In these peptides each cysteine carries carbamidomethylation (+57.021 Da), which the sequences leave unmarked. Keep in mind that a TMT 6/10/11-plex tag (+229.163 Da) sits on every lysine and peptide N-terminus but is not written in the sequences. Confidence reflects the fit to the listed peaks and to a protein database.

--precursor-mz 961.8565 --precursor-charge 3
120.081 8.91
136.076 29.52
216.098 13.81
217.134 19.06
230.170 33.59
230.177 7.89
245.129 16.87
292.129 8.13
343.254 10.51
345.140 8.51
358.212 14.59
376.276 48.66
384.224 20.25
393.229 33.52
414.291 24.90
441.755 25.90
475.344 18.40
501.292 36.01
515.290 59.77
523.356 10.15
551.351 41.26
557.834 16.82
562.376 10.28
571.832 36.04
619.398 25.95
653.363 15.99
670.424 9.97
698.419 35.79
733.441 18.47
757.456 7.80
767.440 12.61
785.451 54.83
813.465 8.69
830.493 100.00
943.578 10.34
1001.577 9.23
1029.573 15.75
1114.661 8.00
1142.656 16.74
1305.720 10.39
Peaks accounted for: 376.276 y1 +K, 475.344 y2 +V, 562.376 y3 +S, 619.398 y4 +G, 733.441 y5 +N, 830.493 y6 +P, 943.578 y7 +L, 343.254 b1 +L, 414.291 b2 +A, 551.351 b3 +H, 698.419 b4 +F, 785.451 b5 +S, 393.229 b5(2+), 441.755 b6(2+) +P, 1029.573 b7 +F, 515.290 b7(2+), 1142.656 b8 +L, 571.832 b8(2+), 1305.720 b9 +Y, 653.363 b9(2+), 813.465 y6-NH3, 767.440 b5-H2O, 384.224 b5-H2O(2+), 523.356 a3, 670.424 a4, 757.456 a5, 1001.577 a7, 1114.661 a8, 216.098 QS internal, 217.134 PF-CO internal, 245.129 PF internal, 292.129 YQ internal, 345.140 SQE internal, 358.212 PFL internal, 120.081 F immonium, 136.076 Y immonium, 230.170 cleaved tag
Rank 1: LAHFSPFLYYQSQELPNGSVK (confidence 99%)
Modifications: only the fixed ones | Elemental formula: C130[13C]8H205N29[15N]2O36 | Error: +3.6 ppm | Matched intensity: 93% | Bonds covered: 16 of 20 | Neutral mass: 2882.548 Da

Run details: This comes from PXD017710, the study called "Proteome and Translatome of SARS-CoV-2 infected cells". The sample was taken from Homo sapiens. Sample details: run type: fraction series; material: cells; fraction: 8. Protein cleavage by trypsin. These are HCD spectra acquired on Q Exactive HF.